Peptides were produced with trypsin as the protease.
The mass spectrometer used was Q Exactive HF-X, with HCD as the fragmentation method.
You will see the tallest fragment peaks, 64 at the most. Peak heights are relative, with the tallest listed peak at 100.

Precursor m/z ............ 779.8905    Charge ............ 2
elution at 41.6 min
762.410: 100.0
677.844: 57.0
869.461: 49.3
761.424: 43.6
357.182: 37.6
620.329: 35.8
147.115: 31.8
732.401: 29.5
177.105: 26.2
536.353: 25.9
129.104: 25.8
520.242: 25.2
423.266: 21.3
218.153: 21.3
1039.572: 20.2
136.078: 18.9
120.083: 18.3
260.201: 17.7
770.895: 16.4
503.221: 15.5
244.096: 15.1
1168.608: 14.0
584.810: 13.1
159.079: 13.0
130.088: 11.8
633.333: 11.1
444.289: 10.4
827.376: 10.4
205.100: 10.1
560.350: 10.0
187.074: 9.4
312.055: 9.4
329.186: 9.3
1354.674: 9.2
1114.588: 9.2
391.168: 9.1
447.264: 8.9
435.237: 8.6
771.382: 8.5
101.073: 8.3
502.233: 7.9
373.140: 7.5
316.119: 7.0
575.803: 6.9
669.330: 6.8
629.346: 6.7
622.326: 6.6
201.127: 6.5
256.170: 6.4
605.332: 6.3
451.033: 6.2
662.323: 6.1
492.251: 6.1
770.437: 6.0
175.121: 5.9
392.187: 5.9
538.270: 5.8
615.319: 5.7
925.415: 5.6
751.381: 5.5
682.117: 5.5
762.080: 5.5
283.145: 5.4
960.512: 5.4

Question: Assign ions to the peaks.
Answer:
* 147.115 = y(1)
* 218.153 = y(2)
* 447.264 = y(4)
* 560.350 = y(5)
* 732.401 = y(7)
* 869.461 = y(8)
* 435.237 = y(8)++
* 1039.572 = y(10)
* 1168.608 = y(11)
* 584.810 = y(11)++
* 620.329 = y(12)++
* 1354.674 = y(13)
* 677.844 = y(13)++
* 751.381 = y(14)++
* 205.100 = b(2)
* 391.168 = b(4)
* 827.376 = b(8)
* 129.104 = y(1)-H2O
* 130.088 = y(1)-NH3
* 201.127 = y(2)-NH3
* 329.186 = y(3)-NH3
* 575.803 = y(11)-H2O++
* 669.330 = y(13)-NH3++
* 177.105 = a(2)
* 771.382 = precursor-NH3++
* 159.079 = int. N[+0.9840]A-CO
* 187.074 = int. N[+0.9840]A
* 316.119 = int. N[+0.9840]AE
* 373.140 = int. N[+0.9840]AEG
* 101.073 = imm Q
* 120.083 = imm F

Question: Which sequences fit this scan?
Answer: GFN[+0.9840]AEGIHGDLTQAK - 99%

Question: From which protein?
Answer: DEAD-box ATP-dependent RNA helicase CshA (cshA, A0A2X0QDV6, Brochothrix thermosphacta), residues 264 to 278.

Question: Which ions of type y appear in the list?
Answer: y1, y2, y4, y5, y7, y8, y10, y11, y12, y13 and y14.

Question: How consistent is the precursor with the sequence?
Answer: Referenced to the computed m/z of 779.8784, the error is +15.5 ppm.